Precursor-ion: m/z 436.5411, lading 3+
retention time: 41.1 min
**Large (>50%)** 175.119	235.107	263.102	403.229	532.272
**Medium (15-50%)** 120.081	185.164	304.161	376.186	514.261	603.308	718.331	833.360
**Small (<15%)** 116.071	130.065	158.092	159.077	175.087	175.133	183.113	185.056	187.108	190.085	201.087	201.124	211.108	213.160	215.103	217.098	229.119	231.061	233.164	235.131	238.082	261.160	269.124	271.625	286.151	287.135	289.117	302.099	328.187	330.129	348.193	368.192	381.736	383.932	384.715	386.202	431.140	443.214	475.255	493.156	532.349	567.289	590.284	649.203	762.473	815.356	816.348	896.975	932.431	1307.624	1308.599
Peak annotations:
175.119: y1 +R
304.161: y2 +E
403.229: y3 +V
532.272: y4 +E
603.308: y5 +A
718.331: y6 +D
833.360: y7 +D
932.431: y8 +V
263.102: b2 +DF
376.186: b3 +L
475.255: b4 +V
590.284: b5 +D
158.092: y1-NH3
286.151: y2-H2O
287.135: y2-NH3
386.202: y3-NH3
514.261: y4-H2O
815.356: y7-H2O
235.107: a2
348.193: a3
185.164: int(LV-CO)
187.108: int(VD-CO)
201.087: int(AE)
201.124: int(EV-CO)
211.108: int(EV-H2O)
213.160: int(LV)
215.103: int(VD)
229.119: int(EV)
231.061: int(DD)
233.164: int(FL-CO)
261.160: int(FL)
302.099: int(DDA)
328.187: int(LVD)
330.129: int(VDD)
431.140: int(DDAE)
443.214: int(LVDD)
120.081: imm. F
Leading candidate: DFLVDDAEVER
Posterior probability: 99%
Modified residues: none | Elemental formula: C56H86N14O22 | Matched intensity: 87% | Organism: Homo sapiens | Neutral mass: 1306.601 Da | Order not shown by the fragments: D1-F2

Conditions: organism=Homo sapiens. Digestion protease: trypsin. Fragmentation type: HCD.